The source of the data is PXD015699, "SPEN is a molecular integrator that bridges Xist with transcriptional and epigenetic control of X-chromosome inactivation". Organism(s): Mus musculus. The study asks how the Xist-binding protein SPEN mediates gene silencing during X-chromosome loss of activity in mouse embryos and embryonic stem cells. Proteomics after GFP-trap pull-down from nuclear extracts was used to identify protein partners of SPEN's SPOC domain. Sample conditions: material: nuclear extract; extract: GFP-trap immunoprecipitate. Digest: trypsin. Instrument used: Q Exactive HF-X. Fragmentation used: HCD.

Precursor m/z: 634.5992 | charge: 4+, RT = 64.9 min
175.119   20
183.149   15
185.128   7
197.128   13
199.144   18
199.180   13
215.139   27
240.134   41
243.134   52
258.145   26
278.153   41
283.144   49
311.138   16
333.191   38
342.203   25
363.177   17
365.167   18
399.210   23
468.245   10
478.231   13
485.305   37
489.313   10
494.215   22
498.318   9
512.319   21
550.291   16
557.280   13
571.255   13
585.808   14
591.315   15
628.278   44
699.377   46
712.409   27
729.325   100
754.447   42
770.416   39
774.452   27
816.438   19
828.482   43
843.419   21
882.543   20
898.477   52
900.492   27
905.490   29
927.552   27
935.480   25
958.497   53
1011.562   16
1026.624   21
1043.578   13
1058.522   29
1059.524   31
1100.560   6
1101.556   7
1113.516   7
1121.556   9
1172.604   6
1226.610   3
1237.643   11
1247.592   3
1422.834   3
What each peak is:
y2 +MK: 278.153
y4 +AE: 478.231
y5 +L: 591.315
y9: 1113.516
y9 2+: 557.280
y10 +L: 1226.610
b4: 512.319
b6 +IE: 754.447
b7 +K: 882.543
b8 2+ +L: 498.318
b11 +QWL: 1422.834
b8-H2O 2+: 489.313
Assignment: LRIEIEKLQWLHQQELAEMK (90%)
PTMs: none
Molecular formula: C114H187N31O32S
Error: -0.1 ppm
Matched intensity: 13%
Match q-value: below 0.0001
Source protein: Protein kinase C binding protein 1 (Zmynd8, Q80Y82)
Taxon: Mus musculus
Observed mass: 2534.368 Da
Stretches of unproven order: L1-E4, I5-E6, Q9-W10, H12-E15, A17-E18, M19-K20
Probable second peptide in the scan: KMVDDLLDQITGGDHSR, 3+, precursor 633.98. Ions: y1 175.119, y3 399.210, y5 571.255, y6 628.278, y7 729.325, b9 1058.522